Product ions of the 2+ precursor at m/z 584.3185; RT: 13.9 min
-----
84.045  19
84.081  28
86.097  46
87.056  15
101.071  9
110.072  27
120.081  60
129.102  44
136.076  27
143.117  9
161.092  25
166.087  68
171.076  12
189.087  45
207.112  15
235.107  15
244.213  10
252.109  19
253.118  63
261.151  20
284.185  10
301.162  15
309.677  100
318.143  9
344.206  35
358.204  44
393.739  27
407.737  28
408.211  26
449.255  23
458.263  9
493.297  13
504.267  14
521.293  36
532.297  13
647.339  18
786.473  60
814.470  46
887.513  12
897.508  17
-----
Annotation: y1 166.087 | y2 253.118 | y6 647.339 | b2 252.109 | b3 408.211 | b4 521.293 | b5(2+) 309.677 | b6(2+) 358.204 | b7 814.470 | b7(2+) 407.737 | b8(2+) 458.263 | y2-18 235.107 | b4-17 504.267 | b5-17(2+) 301.162 | b8-18 897.508 | b8-18(2+) 449.255 | a1 87.056 | a4 493.297 | a7 786.473 | TS-28 internal 161.092 | TS-18 internal 171.076 | TS internal 189.087 | imm. L/I 86.097 | imm. H 110.072 | imm. F 120.081
Possible sequences:
#1 NHRLPPVTSF - confident
Formula: C53H82N16O14 | Mass error: +2.4 ppm | Organism: Homo sapiens | Observed mass: 1166.622 Da | Stretches of unproven order: N1-H2

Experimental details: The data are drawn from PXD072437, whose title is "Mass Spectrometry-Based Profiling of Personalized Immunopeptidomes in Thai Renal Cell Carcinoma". The biological material was derived from Homo sapiens. Recorded for this sample: material: kidney tumour tissue; clinical group: renal cell carcinoma; extract: HLA class I immunopeptides (W6/32 immunoprecipitation); fraction: 3. Note that the peptides were measured with no protease digestion. Run on Q Exactive HF.